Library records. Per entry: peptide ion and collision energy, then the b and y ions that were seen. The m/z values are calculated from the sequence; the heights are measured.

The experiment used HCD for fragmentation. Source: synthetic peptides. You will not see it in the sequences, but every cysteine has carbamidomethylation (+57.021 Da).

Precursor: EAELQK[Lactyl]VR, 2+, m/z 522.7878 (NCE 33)
175.119|324 (y1), 201.087|178 (b2), 274.187|292 (y2), 301.685|24 (y4(2+)), 330.130|132 (b3), 358.227|55 (y5(2+)), 474.303|697 (y3), 602.362|999 (y4)
715.446|618 (y5), 844.489|399 (y6), 915.526|66 (y7)

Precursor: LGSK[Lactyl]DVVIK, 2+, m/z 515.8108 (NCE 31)
147.113|761 (y1), 171.113|417 (b2), 258.145|102 (b3), 260.197|426 (y2), 359.265|234 (y3), 387.242|65 (y6(2+)), 430.758|131 (y7(2+)), 458.261|48 (b4)
458.334|124 (y4), 459.269|100 (y8(2+)), 573.288|107 (b5), 573.361|338 (y5), 672.356|95 (b6), 771.425|120 (b7), 773.477|163 (y6), 860.509|375 (y7)
884.509|26 (b8), 917.530|999 (y8)

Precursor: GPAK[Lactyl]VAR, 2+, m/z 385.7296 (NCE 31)
155.081|639 (b2), 175.119|428 (y1), 226.119|341 (b3), 246.156|265 (y2), 273.174|42 (y4(2+)), 308.692|34 (y5(2+)), 345.224|518 (y3), 357.219|625 (y6(2+))
426.235|99 (b4), 545.341|485 (y4), 596.340|14 (b6), 616.378|999 (y5), 713.430|4 (y6)

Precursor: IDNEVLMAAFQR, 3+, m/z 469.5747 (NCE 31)
175.119|306 (y1), 225.627|19 (y3(2+)), 229.118|174 (b2), 296.664|59 (y5(2+)), 303.178|84 (y2), 343.161|184 (b3), 362.184|54 (y6(2+)), 418.726|30 (y7(2+))
450.246|834 (y3), 468.260|8 (y8(2+)), 472.204|256 (b4), 521.283|723 (y4), 571.272|280 (b5), 592.320|999 (y5), 684.356|210 (b6), 723.361|574 (y6)
815.397|28 (b7), 836.445|99 (y7), 886.434|40 (b8), 957.471|18 (b9)

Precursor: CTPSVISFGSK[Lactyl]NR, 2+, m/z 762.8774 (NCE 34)
175.119|186 (y1), 289.162|36 (y2), 489.278|22 (y3), 545.239|8 (b5), 576.310|65 (y4), 632.338|78 (y11(2+)), 633.331|301 (y5), 658.323|11 (b6)
780.400|304 (y6), 867.432|999 (y7), 980.516|864 (y8), 1079.584|226 (y9), 1166.616|250 (y10), 1263.669|985 (y11)